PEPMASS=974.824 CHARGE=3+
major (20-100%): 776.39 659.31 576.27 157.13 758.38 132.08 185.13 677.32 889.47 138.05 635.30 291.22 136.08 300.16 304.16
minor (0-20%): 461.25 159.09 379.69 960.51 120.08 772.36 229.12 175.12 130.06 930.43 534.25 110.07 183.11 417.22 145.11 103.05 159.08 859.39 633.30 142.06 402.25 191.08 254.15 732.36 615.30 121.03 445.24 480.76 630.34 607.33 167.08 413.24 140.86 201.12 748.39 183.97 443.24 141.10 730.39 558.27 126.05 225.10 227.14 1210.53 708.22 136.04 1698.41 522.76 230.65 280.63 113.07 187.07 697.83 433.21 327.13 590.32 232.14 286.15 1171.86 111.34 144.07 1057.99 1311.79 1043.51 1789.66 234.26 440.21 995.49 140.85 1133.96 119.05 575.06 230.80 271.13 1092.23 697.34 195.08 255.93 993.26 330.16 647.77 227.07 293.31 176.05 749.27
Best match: (+144.10)-STQDTVIALDALSAYWIASHTTEER - almost certain
Elemental formula: C125[13C]3H200N33[15N]O44; Intensity explained: 61%; Bonds covered: 17 of 24; Observed mass: 2921.450 Da; Order not shown by the fragments: T2-Q3, L9-Y15
Peak labels: 175.12 is y1; 304.16 is y2; 433.21 is y3; 534.25 is y4; 635.30 is y5; 772.36 is y6; 859.39 is y7; 930.43 is y8; 1043.51 is y9; 615.30 is y10++; 232.14 is b1; 461.25 is b3; 576.27 is b4; 677.32 is b5; 776.39 is b6; 889.47 is b7; 960.51 is b8; 286.15 is y2-H2O; 443.24 is b3-H2O; 558.27 is b4-H2O; 659.31 is b5-H2O; 758.38 is b6-H2O; 748.39 is a6; 157.13 is int(IA-CO); 159.08 is int(SA); 183.11 is int(TV-H2O); 185.13 is int(IA); 187.07 is int(DA); 201.12 is int(TV); 225.10 is int(SH); 229.12 is int(LD); 300.16 is int(ALD); 413.24 is int(IALD); 110.07 is immonium H; 136.08 is immonium Y; 159.09 is immonium W; 145.11 is intact tag

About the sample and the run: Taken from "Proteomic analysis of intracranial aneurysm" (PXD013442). Sample species: Homo sapiens. Sample details: material: brain vessel tissue; groups in itraq mix: control and three intracranial aneurysm subgroups (pooled). The peptides result from digestion with trypsin. Spectra from LTQ Orbitrap, fragmentation method HCD.